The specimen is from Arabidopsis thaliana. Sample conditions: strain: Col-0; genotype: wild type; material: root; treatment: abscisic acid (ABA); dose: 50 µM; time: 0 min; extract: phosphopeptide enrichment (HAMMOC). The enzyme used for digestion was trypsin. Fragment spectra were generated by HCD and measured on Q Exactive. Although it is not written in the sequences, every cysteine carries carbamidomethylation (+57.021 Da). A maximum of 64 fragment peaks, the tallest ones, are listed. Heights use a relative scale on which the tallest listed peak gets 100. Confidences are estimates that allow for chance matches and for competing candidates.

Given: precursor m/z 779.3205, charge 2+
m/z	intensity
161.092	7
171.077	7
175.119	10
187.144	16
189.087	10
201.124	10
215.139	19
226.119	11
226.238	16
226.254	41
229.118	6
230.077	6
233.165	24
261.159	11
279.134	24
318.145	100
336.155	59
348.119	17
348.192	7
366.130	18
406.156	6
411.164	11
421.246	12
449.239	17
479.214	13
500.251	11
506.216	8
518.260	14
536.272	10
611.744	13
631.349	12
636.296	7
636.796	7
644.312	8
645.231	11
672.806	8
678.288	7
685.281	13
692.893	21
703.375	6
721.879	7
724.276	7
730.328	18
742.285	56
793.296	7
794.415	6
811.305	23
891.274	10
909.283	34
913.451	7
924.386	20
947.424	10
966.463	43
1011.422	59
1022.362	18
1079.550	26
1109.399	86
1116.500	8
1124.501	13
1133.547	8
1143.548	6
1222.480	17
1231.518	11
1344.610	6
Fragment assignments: 411.164 (y3); 645.231 (y5); 742.285 (y6); 909.283 (y7); 1022.362 (y8); 1109.399 (y9); 1222.480 (y10); 611.744 (y10^2+); 685.281 (y11^2+); 189.087 (b2); 336.155 (b3); 449.239 (b4); 536.272 (b5); 644.312 (y6-H3PO4); 678.288 (y6-CH4SO); 724.276 (y6-H2O); 811.305 (y7-H3PO4); 891.274 (y7-H2O); 406.156 (y7-H3PO4^2+); 924.386 (y8-H3PO4); 1011.422 (y9-H3PO4); 506.216 (y9-H3PO4^2+); 1124.501 (y10-H3PO4); 636.296 (y11-H3PO4^2+); 171.077 (b2-H2O); 318.145 (b3-H2O); 518.260 (b5-H2O); 631.349 (b6-H2O); 161.092 (a2); 421.246 (a4); 730.328 (p-H3PO4^2+); 201.124 (int. IS); 233.165 (int. FI-CO); 261.159 (int. FI); 348.192 (int. FIS); 636.796 (y11-H3PO4^2+ 13C)
Proposed peptide: STFISIS(+79.97)PSM(+15.99)S(+79.97)PK 99%
Modified residues: phosphorylation on S7, oxidation on M10 and phosphorylation on S11 | Calculated mass: 1556.6235 Da | Backbone bonds with an ion: 8 of 12 | Organism: Arabidopsis thaliana